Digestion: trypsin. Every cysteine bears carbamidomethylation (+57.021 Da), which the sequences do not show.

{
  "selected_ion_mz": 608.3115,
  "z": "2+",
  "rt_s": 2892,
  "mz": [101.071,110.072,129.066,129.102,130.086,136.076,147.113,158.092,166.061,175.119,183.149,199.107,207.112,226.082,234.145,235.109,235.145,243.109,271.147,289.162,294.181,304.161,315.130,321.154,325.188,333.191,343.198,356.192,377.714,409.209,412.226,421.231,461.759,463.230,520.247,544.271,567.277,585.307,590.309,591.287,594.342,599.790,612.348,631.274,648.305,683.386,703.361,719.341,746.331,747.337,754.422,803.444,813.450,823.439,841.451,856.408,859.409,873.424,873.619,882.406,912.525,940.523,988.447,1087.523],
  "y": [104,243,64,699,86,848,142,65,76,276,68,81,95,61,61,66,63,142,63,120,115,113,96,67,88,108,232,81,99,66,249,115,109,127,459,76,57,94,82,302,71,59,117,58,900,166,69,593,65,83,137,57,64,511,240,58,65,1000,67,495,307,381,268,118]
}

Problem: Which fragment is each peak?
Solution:
  175.119 y_1 +R
  289.162 y_2 +N
  873.424 y_7
  988.447 y_8 +D
  1087.523 y_9 +V
  544.271 y_9++
  343.198 b_3 +KVD
  158.092 y_1-NH3
  856.408 y_7-NH3
  325.188 b_3-H2O
  599.790 prec-NH3++

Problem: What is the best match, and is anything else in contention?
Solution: KVDPNLMENR - secure

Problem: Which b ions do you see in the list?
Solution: b3.

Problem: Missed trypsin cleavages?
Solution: Yes; the enzyme missed 1, after K1.